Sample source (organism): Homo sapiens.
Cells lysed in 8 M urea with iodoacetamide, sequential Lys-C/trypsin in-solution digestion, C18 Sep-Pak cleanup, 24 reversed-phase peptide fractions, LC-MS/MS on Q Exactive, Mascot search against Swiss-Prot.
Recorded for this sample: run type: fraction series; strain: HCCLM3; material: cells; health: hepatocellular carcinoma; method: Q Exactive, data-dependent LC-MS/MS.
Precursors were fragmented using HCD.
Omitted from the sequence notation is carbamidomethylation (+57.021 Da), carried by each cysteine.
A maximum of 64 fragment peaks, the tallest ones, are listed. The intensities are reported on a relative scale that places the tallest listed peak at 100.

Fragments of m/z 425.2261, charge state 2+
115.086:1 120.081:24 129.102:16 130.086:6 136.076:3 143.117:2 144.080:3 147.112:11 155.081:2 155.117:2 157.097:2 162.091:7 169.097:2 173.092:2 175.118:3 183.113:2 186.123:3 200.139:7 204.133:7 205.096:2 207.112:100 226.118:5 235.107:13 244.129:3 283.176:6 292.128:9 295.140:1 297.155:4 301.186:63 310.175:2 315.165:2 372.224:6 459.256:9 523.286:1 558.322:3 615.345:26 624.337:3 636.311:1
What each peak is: 147.112 y1 +K | 204.133 y2 +G | 301.186 y3 +P | 372.224 y4 +A | 459.256 y5 +S | 558.322 y6 +V | 615.345 y7 +G | 235.107 b2 +SF | 292.128 b3 +G | 129.102 y1-H2O | 130.086 y1-NH3 | 186.123 y2-H2O | 283.176 y3-H2O | 207.112 a2 | 155.081 int PG | 157.097 int GV | 169.097 int AP | 205.096 int FG | 226.118 int APG | 244.129 int GVS | 315.165 int GVSA | 120.081 imm. F
Peptide: SFGVSAPGK
P(correct): 0.99
Close rivals: none
Formula: C38H60N10O12 | Error: -1.8 ppm | Explained intensity: 87% | Backbone bonds with an ion: 7 of 8 | Source protein: Protein AHNAK2 (AHNAK2, Q8IVF2) | Taxon: Homo sapiens | Precursor neutral mass: 848.438 Da | Order taken from the database: S1-F2